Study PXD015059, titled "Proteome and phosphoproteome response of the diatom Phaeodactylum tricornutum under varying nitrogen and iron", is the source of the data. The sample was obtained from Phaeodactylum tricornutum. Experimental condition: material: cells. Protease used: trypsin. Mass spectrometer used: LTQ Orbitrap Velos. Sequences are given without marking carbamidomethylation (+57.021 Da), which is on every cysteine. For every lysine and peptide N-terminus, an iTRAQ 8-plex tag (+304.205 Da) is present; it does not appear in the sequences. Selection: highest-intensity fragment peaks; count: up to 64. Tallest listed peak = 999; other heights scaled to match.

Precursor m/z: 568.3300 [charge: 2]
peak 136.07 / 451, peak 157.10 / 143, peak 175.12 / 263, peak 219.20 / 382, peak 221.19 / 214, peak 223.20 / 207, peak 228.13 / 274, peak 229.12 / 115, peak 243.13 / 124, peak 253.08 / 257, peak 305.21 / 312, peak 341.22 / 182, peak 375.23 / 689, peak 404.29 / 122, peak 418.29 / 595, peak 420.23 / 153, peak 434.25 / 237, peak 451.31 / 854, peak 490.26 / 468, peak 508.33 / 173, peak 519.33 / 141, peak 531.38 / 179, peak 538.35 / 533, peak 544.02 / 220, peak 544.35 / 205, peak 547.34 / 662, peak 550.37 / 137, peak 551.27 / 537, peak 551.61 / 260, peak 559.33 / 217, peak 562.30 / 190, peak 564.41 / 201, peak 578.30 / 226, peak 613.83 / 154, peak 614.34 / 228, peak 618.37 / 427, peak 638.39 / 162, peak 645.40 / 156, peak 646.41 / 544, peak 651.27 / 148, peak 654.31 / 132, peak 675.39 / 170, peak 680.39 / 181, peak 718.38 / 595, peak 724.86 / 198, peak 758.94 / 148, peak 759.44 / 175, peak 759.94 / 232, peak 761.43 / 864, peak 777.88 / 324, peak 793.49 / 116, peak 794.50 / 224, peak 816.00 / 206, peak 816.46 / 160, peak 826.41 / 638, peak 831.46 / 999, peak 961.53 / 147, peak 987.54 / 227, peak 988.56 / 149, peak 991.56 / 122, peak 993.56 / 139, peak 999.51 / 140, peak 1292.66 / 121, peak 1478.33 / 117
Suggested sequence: LLDDLSR - 90%
Modifications: only the fixed ones; Theoretical neutral mass: 1134.6551 Da; Intensity explained: 25%; Protein: assimilatory sulfite reductase (ferredoxin) (PHATRDRAFT_24374, B7FRM6); Position in protein: 126-132; Measured neutral mass: 1134.645 Da; Order taken from the database: L5-S6
Labelled peaks:
peak 136.07 / 451 <?>, peak 157.10 / 143 <?>, peak 175.12 / 263 <y1>, peak 219.20 / 382 <?>, peak 221.19 / 214 <?>, peak 223.20 / 207 <?>, peak 228.13 / 274 <?>, peak 229.12 / 115 <?>, peak 243.13 / 124 <?>, peak 253.08 / 257 <?>, peak 305.21 / 312 <?>, peak 341.22 / 182 <?>, peak 375.23 / 689 <y3>, peak 404.29 / 122 <?>, peak 418.29 / 595 <b1>, peak 420.23 / 153 <?>, peak 434.25 / 237 <?>, peak 451.31 / 854 <?>, peak 490.26 / 468 <y4>, peak 508.33 / 173 <?>, peak 519.33 / 141 <?>, peak 531.38 / 179 <b2>, peak 538.35 / 533 <?>, peak 544.02 / 220 <?>, peak 544.35 / 205 <?>, peak 547.34 / 662 <?>, peak 550.37 / 137 <?>, peak 551.27 / 537 <?>, peak 551.61 / 260 <?>, peak 559.33 / 217 <p-H2O^2>, peak 562.30 / 190 <?>, peak 564.41 / 201 <?>, peak 578.30 / 226 <?>, peak 613.83 / 154 <?>, peak 614.34 / 228 <?>, peak 618.37 / 427 <?>, peak 638.39 / 162 <?>, peak 645.40 / 156 <?>, peak 646.41 / 544 <b3>, peak 651.27 / 148 <?>, peak 654.31 / 132 <?>, peak 675.39 / 170 <?>, peak 680.39 / 181 <?>, peak 718.38 / 595 <y6>, peak 724.86 / 198 <?>, peak 758.94 / 148 <?>, peak 759.44 / 175 <?>, peak 759.94 / 232 <?>, peak 761.43 / 864 <b4>, peak 777.88 / 324 <?>, peak 793.49 / 116 <?>, peak 794.50 / 224 <?>, peak 816.00 / 206 <?>, peak 816.46 / 160 <?>, peak 826.41 / 638 <?>, peak 831.46 / 999 <?>, peak 961.53 / 147 <b6>, peak 987.54 / 227 <?>, peak 988.56 / 149 <?>, peak 991.56 / 122 <?>, peak 993.56 / 139 <?>, peak 999.51 / 140 <?>, peak 1292.66 / 121 <?>, peak 1478.33 / 117 <?>